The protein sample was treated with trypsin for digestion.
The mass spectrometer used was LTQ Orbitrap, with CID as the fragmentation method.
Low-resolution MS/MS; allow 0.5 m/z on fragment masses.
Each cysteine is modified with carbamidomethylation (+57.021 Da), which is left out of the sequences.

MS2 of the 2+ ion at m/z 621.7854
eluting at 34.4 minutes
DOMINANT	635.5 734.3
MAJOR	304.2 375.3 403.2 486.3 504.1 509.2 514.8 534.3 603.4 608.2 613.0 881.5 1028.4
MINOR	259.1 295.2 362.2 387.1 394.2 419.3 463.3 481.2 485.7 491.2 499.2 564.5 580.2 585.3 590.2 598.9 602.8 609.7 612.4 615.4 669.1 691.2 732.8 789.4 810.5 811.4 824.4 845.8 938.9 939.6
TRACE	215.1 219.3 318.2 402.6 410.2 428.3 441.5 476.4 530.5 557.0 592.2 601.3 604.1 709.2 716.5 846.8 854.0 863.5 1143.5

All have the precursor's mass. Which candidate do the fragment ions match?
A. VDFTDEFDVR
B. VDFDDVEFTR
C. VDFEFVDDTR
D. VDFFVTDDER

D - VDFFVTDDER.

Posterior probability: 99%
Marked peaks: 215.1 = b2, 304.2 = y2, 318.2 = y5^2+, 362.2 = b3, 419.3 = y3, 481.2 = a4, 491.2 = b4-H2O, 509.2 = b4, 514.8 = y8^2+, 534.3 = y4, 590.2 = b5-H2O, 608.2 = b5, 613.0 = p-H2O^2+, 635.5 = y5, 709.2 = b6, 716.5 = y6-H2O, 734.3 = y6, 824.4 = b7, 863.5 = y7-H2O, 881.5 = y7, 939.6 = b8, 1028.4 = y8, 1143.5 = y9